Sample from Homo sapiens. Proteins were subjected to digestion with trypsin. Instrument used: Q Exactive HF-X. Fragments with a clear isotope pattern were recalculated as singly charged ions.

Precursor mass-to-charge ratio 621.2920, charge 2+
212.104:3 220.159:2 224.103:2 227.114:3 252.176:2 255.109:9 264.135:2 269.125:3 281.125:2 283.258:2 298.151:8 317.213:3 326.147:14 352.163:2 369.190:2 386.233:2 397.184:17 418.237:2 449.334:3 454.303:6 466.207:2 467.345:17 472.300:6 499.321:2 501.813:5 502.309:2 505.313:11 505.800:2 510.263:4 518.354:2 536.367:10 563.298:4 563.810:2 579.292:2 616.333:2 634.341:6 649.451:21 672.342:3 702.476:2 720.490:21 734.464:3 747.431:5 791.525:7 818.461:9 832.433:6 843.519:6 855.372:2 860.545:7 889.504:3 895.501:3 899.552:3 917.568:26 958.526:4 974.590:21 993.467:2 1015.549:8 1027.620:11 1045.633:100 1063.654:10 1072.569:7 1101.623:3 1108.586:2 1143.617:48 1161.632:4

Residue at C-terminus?
K, lysine.

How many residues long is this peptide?
The peptide is 12 residues long.

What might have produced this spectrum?
1. AGGS(+79.97)AALS(+79.97)PSK(+4.03)K(+4.03) | 98%

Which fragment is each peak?
b4-H3PO4: 255.109
y2: 283.258
internal-PSK(+4.03): 317.213
b5-H3PO4: 326.147
b6-H3PO4: 397.184
y4-H2O: 449.334
y4: 467.345
b7-H3PO4: 510.263
y5-H3PO4: 536.367
y5-H2O: 616.333
y5: 634.341
y6-H3PO4: 649.451
y7-H3PO4: 720.490
y6: 747.431
y8-H3PO4: 791.525
y7: 818.461
y8: 889.504
y9-H3PO4: 958.526
b11-H3PO4: 993.467
y10-H3PO4: 1015.549
y11-H3PO4: 1072.569

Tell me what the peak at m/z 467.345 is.
m/z: 467.345 | Ion: y4 | Description: the last 4 residues (PSKK), charge 1+

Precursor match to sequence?
The calculated m/z is 621.2926, so the error is -0.9 ppm.

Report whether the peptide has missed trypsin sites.
Missed cleavages: none.